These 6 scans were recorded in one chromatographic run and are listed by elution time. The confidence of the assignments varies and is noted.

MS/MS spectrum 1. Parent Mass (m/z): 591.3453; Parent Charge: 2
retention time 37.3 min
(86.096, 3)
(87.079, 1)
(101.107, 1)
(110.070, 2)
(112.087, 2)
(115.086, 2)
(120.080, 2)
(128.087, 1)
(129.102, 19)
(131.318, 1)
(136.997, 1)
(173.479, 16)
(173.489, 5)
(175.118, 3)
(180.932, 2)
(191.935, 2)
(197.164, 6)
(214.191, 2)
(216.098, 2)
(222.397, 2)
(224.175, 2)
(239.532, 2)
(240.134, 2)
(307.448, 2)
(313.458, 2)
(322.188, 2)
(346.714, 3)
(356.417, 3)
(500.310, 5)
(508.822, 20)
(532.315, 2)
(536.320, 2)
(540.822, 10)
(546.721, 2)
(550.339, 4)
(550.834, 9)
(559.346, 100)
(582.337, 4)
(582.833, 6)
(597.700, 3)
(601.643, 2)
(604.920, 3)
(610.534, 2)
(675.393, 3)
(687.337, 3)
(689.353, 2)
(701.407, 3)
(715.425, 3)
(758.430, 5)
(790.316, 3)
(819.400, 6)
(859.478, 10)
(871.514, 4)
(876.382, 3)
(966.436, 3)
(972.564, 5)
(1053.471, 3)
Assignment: unidentified
Neutral mass: 1180.676 Da

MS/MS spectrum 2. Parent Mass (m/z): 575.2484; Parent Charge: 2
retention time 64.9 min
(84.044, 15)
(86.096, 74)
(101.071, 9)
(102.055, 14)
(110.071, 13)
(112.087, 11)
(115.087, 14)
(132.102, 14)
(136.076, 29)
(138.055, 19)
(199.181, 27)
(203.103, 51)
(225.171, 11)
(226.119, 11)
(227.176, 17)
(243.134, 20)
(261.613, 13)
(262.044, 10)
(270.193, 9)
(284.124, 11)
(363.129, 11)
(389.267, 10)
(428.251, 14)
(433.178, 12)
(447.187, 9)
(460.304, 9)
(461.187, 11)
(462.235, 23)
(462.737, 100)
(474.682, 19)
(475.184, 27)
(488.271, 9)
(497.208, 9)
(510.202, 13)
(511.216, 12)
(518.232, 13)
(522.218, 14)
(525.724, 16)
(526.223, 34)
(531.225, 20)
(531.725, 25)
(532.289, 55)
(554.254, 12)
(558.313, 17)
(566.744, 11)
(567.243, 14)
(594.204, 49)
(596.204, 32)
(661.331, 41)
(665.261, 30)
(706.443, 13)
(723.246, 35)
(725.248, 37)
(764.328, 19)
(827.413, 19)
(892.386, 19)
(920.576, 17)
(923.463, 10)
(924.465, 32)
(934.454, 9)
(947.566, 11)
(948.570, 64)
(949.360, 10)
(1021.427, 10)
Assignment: unassigned
Neutral mass: 1148.482 Da

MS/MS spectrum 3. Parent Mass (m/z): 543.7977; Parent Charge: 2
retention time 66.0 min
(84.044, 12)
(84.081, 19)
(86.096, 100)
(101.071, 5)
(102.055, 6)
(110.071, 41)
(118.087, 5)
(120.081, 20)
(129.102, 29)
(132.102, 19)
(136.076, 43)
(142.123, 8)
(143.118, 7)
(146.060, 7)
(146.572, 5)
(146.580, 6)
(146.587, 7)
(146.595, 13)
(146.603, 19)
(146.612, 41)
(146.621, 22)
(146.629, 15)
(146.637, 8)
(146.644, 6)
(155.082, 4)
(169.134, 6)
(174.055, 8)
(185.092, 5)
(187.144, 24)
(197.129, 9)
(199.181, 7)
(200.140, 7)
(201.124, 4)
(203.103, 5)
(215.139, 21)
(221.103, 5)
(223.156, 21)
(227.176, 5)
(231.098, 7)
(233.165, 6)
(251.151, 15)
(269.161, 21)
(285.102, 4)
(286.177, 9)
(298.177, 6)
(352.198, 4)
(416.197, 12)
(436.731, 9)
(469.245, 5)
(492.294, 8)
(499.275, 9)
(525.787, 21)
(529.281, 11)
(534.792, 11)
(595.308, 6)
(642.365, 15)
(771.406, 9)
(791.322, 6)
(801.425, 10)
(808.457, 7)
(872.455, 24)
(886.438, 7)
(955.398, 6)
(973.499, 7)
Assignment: LTTELIM(ox)HI [99%]
Modifications: oxidation on M7
Intensity explained: 50%
Neutral mass: 1085.581 Da
Identified fragments:
(84.044, 12) <E-H2O immonium>
(84.081, 19) <?>
(86.096, 100) <L/I immonium>
(101.071, 5) <?>
(102.055, 6) <E immonium>
(110.071, 41) <H immonium>
(118.087, 5) <?>
(120.081, 20) <?>
(129.102, 29) <?>
(132.102, 19) <y1>
(136.076, 43) <?>
(142.123, 8) <?>
(143.118, 7) <?>
(146.060, 7) <?>
(146.572, 5) <?>
(146.580, 6) <?>
(146.587, 7) <?>
(146.595, 13) <?>
(146.603, 19) <?>
(146.612, 41) <?>
(146.621, 22) <?>
(146.629, 15) <?>
(146.637, 8) <?>
(146.644, 6) <?>
(155.082, 4) <?>
(169.134, 6) <?>
(174.055, 8) <?>
(185.092, 5) <internal TT-H2O>
(187.144, 24) <a2>
(197.129, 9) <b2-H2O>
(199.181, 7) <internal LI-CO>
(200.140, 7) <?>
(201.124, 4) <?>
(203.103, 5) <internal TT>
(215.139, 21) <b2>
(221.103, 5) <?>
(223.156, 21) <?>
(227.176, 5) <internal LI>
(231.098, 7) <internal TE>
(233.165, 6) <?>
(251.151, 15) <y2-H2O>
(269.161, 21) <y2>
(285.102, 4) <internal M(ox)H>
(286.177, 9) <?>
(298.177, 6) <b3-H2O>
(352.198, 4) <y3-CH4SO>
(416.197, 12) <y3>
(436.731, 9) <y7²⁺>
(469.245, 5) <b8-H2O²⁺>
(492.294, 8) <?>
(499.275, 9) <?>
(525.787, 21) <?>
(529.281, 11) <y4>
(534.792, 11) <precursor-H2O²⁺>
(595.308, 6) <?>
(642.365, 15) <y5>
(771.406, 9) <y6>
(791.322, 6) <?>
(801.425, 10) <?>
(808.457, 7) <y7-CH4SO>
(872.455, 24) <y7>
(886.438, 7) <?>
(955.398, 6) <?>
(973.499, 7) <y8>

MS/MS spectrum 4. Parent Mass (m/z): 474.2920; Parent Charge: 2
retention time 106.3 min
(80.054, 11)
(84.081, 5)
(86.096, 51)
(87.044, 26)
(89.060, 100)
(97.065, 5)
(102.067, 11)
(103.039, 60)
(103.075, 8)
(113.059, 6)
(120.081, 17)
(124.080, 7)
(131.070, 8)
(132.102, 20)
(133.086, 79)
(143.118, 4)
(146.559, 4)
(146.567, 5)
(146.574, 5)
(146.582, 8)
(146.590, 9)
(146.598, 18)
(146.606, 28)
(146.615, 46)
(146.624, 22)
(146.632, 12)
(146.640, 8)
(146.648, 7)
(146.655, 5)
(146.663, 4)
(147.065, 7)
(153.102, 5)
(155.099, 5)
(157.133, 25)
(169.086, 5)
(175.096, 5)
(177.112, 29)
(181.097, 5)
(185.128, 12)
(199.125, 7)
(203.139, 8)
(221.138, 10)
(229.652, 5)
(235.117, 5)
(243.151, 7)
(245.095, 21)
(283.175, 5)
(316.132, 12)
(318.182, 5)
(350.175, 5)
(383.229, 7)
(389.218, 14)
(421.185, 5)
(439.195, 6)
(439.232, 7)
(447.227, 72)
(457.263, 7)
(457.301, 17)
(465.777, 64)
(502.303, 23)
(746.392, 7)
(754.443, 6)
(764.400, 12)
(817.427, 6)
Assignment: unidentified
Neutral mass: 946.569 Da

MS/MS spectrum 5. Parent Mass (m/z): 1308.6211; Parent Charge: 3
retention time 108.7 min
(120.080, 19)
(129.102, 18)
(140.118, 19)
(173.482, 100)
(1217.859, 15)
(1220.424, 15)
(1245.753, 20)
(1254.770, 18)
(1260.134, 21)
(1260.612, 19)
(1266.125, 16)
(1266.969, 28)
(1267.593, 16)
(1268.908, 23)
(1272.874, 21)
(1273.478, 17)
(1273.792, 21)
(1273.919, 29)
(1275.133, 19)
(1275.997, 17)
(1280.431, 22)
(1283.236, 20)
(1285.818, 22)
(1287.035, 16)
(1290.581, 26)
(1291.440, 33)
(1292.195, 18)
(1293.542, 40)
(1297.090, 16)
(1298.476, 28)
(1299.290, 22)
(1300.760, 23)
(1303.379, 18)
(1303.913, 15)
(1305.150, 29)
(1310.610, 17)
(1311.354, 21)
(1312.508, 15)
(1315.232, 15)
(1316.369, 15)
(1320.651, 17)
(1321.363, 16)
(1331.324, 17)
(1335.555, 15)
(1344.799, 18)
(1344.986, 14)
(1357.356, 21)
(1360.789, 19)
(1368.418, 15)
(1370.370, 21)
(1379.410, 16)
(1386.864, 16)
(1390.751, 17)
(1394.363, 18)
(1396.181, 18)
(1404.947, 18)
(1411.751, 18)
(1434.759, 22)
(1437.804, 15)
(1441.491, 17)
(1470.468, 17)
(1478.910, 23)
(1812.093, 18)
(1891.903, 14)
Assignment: not identified
Neutral mass: 3922.841 Da

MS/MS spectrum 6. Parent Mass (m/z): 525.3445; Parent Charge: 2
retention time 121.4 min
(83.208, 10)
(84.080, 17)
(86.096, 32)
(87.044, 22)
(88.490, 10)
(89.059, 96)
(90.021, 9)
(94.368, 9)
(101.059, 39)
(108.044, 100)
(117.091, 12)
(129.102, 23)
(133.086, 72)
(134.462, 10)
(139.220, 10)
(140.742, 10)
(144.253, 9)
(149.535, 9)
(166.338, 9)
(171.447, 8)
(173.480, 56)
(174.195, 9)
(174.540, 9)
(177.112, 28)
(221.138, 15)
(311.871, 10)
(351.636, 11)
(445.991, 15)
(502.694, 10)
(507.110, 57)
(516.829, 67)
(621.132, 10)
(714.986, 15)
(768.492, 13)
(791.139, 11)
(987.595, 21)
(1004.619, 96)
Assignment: unidentified
Neutral mass: 1048.674 Da

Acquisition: Source species: Homo sapiens. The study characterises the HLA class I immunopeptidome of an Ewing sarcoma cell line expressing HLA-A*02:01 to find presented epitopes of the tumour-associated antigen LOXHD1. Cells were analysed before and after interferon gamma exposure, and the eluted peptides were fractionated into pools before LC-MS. Recorded for this sample: run type: fraction series; strain: SK-N-MC expressing HLA-A*02:01; material: cells; health: Ewing sarcoma; treatment: interferon gamma; dose: 100 IU/mL; time: 24 h; extract: HLA class I peptides (bb7.2 immunoprecipitation); fraction: 10. Undigested sample; no protease applied. These are HCD spectra acquired on Orbitrap Fusion.